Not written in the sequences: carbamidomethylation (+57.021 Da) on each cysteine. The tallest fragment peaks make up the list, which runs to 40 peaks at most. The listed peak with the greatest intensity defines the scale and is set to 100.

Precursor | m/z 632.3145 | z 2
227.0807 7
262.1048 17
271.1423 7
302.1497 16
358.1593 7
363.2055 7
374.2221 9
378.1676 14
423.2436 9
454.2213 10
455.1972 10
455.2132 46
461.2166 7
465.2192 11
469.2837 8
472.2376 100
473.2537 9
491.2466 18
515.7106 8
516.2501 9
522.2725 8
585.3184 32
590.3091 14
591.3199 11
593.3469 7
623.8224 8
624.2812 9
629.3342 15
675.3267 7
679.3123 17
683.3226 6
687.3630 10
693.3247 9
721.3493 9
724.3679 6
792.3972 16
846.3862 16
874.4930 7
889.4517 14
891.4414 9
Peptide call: AMVVYDLPLNE, probability 0.98
Modifications: none; Elemental formula: C57H90N12O18S; Monoisotopic mass: 1262.6217 Da; Precursor mass error: -5.7 ppm; Intensity explained: 59%; Bond coverage: 5 of 10; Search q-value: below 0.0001
Labelled peaks:
y_4: 472.2376
y_4-NH3: 455.2132
y_5: 585.3184
internal VYDL: 491.2466
y_2: 262.1048
b_6: 679.3123
b_7: 792.3972
b_3: 302.1497
y_7-NH3: 846.3862
b_8: 889.4517
internal VYD: 378.1676
y_4-H2O: 454.2213
y_3-NH3: 358.1593
y_6-NH3: 683.3226

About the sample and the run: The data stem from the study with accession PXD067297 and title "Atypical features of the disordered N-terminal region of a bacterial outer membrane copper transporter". The sample was sourced from Caulobacter vibrioides NA1000. Sample conditions: strain: NA1000; medium: PYE. Protease for the digest: trypsin. The instrument in this experiment was timsTOF Pro.